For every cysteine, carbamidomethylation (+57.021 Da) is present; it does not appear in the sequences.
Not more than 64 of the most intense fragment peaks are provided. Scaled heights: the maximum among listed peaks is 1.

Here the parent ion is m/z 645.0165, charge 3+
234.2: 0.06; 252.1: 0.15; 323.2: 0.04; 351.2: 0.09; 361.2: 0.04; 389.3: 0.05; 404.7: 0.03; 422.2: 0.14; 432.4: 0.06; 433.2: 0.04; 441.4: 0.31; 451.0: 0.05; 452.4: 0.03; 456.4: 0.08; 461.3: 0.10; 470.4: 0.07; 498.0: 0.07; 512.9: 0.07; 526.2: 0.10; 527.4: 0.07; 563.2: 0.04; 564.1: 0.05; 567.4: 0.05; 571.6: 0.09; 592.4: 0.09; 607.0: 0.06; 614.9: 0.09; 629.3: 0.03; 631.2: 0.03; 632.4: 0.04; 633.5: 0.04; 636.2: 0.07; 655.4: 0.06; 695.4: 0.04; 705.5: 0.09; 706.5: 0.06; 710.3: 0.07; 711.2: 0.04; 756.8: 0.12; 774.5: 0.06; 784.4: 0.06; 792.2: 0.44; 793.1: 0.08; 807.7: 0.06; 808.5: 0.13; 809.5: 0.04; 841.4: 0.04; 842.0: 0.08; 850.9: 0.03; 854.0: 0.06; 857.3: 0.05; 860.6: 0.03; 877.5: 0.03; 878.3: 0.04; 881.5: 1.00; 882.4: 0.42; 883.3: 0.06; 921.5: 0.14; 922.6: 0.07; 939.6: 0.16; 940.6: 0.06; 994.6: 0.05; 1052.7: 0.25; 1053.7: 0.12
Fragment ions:
y3 +ITR	389.3
y4 +H	526.2
y5 +E	655.4
y6 +E	784.4
y7 +P	881.5
y7++	441.4
y8 +L	994.6
y9++ +F	571.6
y10++ +S	614.9
y13++ +GLL	756.8
y14++ +A	792.2
b3 +GGH	252.1
b4 +V	351.2
b5 +A	422.2
b7 +GL	592.4
b8 +L	705.5
b10 +SF	939.6
b10++	470.4
b11 +L	1052.7
b3-H2O	234.2
b9-H2O	774.5
b10-H2O	921.5
b6-H2O or b10-H2O++	461.3
y7 M+1	882.4
b10-H2O M+1	922.6
b10 M+1	940.6
b11 M+1	1053.7
ID: GGHVAGLLSFLPEEHITR
ID confidence: 99%
Alternatives: none
Modifications: none
Monoisotopic mass: 1932.0217 Da
Precursor error: +3.1 ppm
Bond coverage: 12 of 17
From protein: DNA gyrase subunit A (gyrA, U1FDX8)
Protein's organism: Cutibacterium granulosum
Observed mass: 1932.028 Da
Order taken from the database: G1-H3, G6-L7, I16-R18

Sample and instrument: The biological source of the sample is Cutibacterium granulosum DSM 20700. The protease here was trypsin. Spectra were recorded on Orbitrap Fusion Lumos using CID fragmentation. Expect fragment mass errors of up to 0.5 m/z.